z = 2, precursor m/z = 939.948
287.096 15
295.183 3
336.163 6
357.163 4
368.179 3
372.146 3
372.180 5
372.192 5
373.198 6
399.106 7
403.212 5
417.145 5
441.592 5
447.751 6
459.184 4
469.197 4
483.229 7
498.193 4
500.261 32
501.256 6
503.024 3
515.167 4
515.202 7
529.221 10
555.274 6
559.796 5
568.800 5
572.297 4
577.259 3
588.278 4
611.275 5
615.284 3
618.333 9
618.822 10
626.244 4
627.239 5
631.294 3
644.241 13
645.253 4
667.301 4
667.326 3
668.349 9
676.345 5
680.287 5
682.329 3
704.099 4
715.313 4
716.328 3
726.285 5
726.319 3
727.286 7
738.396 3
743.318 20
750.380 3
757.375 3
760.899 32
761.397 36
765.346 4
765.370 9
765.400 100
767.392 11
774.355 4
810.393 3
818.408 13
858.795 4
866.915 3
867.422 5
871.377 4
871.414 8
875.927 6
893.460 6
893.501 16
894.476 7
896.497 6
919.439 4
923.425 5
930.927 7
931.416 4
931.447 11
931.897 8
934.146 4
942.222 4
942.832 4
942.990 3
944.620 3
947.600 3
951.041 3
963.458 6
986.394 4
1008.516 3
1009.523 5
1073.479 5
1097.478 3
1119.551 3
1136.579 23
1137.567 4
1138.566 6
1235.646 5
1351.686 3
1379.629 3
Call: (+43.01)-SNNGLDVQDKPPAPPMR 0.80
Measured neutral mass: 1877.881 Da
Assignments:
403.212 y3
483.229 y4-NH3
500.261 y4
559.796 y10-H2O²⁺
568.800 y10²⁺
618.333 y11²⁺
626.244 b6-H2O
627.239 b6-NH3
667.326 y12-NH3²⁺
668.349 y6
726.319 b7-NH3
743.318 b7
760.899 y14²⁺
761.397 y14²⁺ isotope
765.400 y7
871.377 b8
893.501 y8
931.447 precursor-NH3²⁺
986.394 b9
1008.516 y9
1097.478 b10-NH3
1119.551 y10-NH3
1136.579 y10
1235.646 y11
1379.629 b13

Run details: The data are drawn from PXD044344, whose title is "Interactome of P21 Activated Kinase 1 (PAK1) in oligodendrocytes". Sample source (organism): Rattus norvegicus. Experimental condition: material: primary oligodendrocyte culture cells; treatment: anti-PAK1 immunoprecipitation; time: 4 days in vitro; extract: PAK1 immunoprecipitate, in-gel trypsin digest. Digestion protease: trypsin. Which instrument? timsTOF Pro.